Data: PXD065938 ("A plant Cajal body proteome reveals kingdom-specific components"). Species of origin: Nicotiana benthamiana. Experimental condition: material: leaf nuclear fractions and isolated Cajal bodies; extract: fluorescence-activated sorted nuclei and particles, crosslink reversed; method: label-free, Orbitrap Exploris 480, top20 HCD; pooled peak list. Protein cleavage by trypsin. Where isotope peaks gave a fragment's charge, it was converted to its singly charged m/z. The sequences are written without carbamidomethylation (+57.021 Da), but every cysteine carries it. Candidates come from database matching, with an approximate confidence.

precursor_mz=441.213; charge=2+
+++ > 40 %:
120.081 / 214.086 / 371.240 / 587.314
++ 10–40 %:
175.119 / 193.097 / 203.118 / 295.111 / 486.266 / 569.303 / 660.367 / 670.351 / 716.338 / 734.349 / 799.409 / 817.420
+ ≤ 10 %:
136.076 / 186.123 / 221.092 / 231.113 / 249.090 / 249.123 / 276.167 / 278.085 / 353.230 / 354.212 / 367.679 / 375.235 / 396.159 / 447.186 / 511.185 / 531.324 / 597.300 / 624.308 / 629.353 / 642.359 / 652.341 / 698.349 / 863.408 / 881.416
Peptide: FM[Oxidation]TDPVR (confidence 0.99)
Molecular formula: C38H60N10O12S; Monoisotopic mass: 880.4113 Da; Matched intensity: 64%; Bonds covered: 5 of 6; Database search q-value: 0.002; Neutral mass: 880.411 Da
Peak identities:
y1 175.12
y3 371.24
y4 486.27
y5 587.31
y6 734.35
y6 2+ 367.68
b2 295.11
b3 396.16
b4 511.19
y3-H2O 353.23
y3-NH3 354.21
y5-H2O 569.30
y6-CH4SO 670.35
y6-H2O 716.34
b2-CH4SO 231.11
b4-CH4SO 447.19
precursor 881.42
M[Oxidation]T internal 249.09
imm(F) 120.08